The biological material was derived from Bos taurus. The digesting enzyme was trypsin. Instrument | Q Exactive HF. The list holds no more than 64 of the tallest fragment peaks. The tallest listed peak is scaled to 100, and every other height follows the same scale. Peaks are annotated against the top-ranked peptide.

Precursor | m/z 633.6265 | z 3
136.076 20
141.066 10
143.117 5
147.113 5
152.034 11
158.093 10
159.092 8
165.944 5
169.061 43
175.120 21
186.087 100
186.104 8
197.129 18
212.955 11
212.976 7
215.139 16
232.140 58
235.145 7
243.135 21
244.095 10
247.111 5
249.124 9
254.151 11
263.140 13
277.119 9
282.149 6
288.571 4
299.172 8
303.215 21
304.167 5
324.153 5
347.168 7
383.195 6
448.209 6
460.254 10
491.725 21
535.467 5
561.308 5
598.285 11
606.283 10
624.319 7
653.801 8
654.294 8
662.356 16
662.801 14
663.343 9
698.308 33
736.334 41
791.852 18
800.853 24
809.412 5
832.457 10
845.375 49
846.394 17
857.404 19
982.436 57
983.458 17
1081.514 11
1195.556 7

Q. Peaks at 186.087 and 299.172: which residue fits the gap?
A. Observed difference: 113.085. Matching residue: leucine or isoleucine (L/I). Residue mass: 113.084.

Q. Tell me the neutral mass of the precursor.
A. A neutral mass of 1897.858 Da follows from (m/z − 1.00728) × 3.

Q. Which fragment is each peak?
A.
  186.087 b2
  232.140 y2
  982.436 y8
  845.375 y7
  169.061 b2-NH3
  736.334 y12++
  698.308 y6
  800.853 y13++
  243.135 internal-IE
  175.120 y1
  491.725 y8++
  136.076 Imm-Y
  857.404 y14++
  791.852 y13-H2O++
  215.139 internal-IE-CO
  662.801 y11++
  1081.514 y9
  598.285 y10++
  158.093 a2
  244.095 internal-EN
  277.119 internal-EF
  249.124 internal-EF-CO
  653.801 y11-H2O++
  299.172 b3
  654.294 y11-NH3++
  1195.556 y10
  347.168 y3
  282.149 b3-NH3
  448.209 y4

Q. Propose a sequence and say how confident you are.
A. GQIEFENVHFSYTDGR
Certainty: very strong, 99%

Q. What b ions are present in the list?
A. b2 and b3.

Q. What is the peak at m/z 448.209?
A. m/z 448.209 is labelled y4, which refers to the last 4 residues (TDGR), charge 1+.

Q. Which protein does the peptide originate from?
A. ATP-binding cassette sub-family B member 6 (ABCB6, A5D7P7), residues 590 to 605.

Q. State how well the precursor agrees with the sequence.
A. A theoretical m/z of 633.6271 puts the error at -1.0 ppm.